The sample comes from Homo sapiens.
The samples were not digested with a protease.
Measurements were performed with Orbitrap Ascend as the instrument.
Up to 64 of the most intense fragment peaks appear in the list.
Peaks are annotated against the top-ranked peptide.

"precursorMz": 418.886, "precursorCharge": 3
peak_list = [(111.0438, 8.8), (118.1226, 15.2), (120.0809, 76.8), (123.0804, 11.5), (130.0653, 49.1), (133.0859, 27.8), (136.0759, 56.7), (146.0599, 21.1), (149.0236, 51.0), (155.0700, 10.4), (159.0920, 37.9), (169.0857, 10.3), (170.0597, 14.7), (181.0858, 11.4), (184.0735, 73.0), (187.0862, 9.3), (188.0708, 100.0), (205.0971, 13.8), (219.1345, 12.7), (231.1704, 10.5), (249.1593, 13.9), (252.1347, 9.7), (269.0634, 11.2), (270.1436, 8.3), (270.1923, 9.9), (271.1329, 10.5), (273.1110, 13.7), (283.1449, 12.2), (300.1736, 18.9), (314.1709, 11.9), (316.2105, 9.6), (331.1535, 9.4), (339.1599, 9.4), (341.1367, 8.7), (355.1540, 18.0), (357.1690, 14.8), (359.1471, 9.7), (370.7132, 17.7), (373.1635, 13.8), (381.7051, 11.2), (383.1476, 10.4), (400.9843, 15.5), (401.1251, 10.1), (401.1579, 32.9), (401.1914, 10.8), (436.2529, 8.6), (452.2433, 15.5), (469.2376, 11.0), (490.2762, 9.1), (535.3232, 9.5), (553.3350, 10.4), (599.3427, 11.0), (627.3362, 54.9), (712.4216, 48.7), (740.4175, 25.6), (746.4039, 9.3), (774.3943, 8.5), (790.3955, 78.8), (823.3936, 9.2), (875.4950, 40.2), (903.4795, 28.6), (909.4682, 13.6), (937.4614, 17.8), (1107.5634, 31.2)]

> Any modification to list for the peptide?
No, nothing to report.

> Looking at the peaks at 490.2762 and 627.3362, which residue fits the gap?
The match is histidine (H): gap 137.0600, residue mass 137.0589.

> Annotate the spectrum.
120.08: imm F, 136.08: imm Y, 159.09: imm W, 187.09: y1-H2O, 205.10: y1, 249.16: a2, 314.17: b5 2+, 370.71: b6 2+, 452.24: b7 2+, 490.28: b4, 599.34: a5, 627.34: b5, 712.42: a6, 740.42: b6, 903.48: b7

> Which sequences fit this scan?
- IYGRHLYFW, 99%

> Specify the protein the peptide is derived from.
Microsomal glutathione S-transferase 2 (MGST2, Q99735), residues 87 to 95.